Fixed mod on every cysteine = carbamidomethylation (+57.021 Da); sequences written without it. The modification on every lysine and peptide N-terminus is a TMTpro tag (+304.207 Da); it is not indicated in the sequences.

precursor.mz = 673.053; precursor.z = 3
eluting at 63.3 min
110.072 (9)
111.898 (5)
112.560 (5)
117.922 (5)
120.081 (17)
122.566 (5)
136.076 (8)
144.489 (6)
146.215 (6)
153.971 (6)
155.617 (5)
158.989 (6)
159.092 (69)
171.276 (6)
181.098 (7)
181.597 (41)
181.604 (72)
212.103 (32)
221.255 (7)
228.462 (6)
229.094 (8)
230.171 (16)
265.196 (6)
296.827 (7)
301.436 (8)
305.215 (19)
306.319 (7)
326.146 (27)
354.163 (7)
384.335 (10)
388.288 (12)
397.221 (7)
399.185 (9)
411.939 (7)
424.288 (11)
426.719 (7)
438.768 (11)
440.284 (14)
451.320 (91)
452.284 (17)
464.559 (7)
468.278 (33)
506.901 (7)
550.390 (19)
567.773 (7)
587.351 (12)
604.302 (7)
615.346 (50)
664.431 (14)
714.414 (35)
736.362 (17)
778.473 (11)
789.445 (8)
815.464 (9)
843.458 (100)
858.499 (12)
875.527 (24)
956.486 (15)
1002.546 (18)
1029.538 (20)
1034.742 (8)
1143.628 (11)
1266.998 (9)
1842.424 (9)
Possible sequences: {"YFVEWIPNNVK": "99%"}
Modified residues: only the fixed ones; Calculated monoisotopic mass: 2016.1330 Da; Cleavages seen: 10 of 10; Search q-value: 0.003; Measured neutral mass: 2016.137 Da
Fragment ions: 843.458 b4, 451.320 y1, 159.092 immonium W, 615.346 b2, 714.414 b3, 468.278 b1, 212.103 int PN, 326.146 int PNN, 875.527 y5, 1029.538 b5, 305.215 tag ion, 550.390 y2, 120.081 immonium F, 440.284 a1, 664.431 y3, 858.499 y5-NH3, 587.351 a2, 778.473 y4, 815.464 a4, 229.094 int NN, 136.076 immonium Y, 397.221 int WIP

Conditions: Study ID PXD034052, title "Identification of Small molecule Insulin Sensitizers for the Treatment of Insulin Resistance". The sample was prepared from Mus musculus. Cleaved with trypsin. The spectra come from Orbitrap Eclipse, and fragmentation was by HCD.